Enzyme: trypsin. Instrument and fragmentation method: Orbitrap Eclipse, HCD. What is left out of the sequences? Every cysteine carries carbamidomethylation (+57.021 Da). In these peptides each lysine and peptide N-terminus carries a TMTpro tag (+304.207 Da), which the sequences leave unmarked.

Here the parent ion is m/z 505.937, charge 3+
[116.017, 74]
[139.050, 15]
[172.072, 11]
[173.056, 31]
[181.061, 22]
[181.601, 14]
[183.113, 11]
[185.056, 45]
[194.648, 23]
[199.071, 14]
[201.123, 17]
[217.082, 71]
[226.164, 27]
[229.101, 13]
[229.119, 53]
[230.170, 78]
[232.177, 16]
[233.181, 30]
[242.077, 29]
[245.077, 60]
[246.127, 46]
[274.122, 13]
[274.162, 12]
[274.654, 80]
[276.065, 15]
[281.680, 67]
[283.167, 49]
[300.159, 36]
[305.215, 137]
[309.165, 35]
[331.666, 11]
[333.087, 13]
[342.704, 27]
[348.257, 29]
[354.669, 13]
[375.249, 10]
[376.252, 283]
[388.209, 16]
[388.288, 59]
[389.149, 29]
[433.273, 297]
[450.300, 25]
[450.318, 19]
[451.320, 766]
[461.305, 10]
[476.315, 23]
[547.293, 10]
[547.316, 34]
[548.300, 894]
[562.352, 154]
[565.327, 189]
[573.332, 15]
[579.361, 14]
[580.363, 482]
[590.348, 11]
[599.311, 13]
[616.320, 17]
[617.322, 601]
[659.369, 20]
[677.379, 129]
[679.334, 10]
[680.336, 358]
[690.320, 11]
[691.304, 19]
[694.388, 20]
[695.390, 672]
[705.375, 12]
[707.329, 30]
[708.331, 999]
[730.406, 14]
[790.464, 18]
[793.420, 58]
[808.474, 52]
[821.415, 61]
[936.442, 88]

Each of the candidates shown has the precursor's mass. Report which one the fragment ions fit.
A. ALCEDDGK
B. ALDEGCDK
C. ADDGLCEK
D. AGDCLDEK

Answer: D
Matching the b and y ions to the spectrum gives 3 for A, 3 for B, 5 for C and 11 for D.

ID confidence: 99%
Assigned peaks:
b4: 708.331
b3: 548.300
y1: 451.320
y3: 695.390
y2: 580.363
a4: 680.336
b2: 433.273
b1: 376.252
y2-H2O: 562.352
intact tag: 305.215
y3-H2O: 677.379
b6: 936.442
int DE-CO: 217.082
y2-H2O 2+: 281.680
b5: 821.415
int DE: 245.077
a5: 793.420
int LD: 229.119
y4: 808.474
int CL-CO: 246.127
int GD: 173.056
a1: 348.257
int DCL: 389.149
y1 2+: 226.164
y4-H2O: 790.464
int LD-CO: 201.123
int DC: 276.065
int GDC: 333.087
int CL: 274.122
b4-H2O: 690.320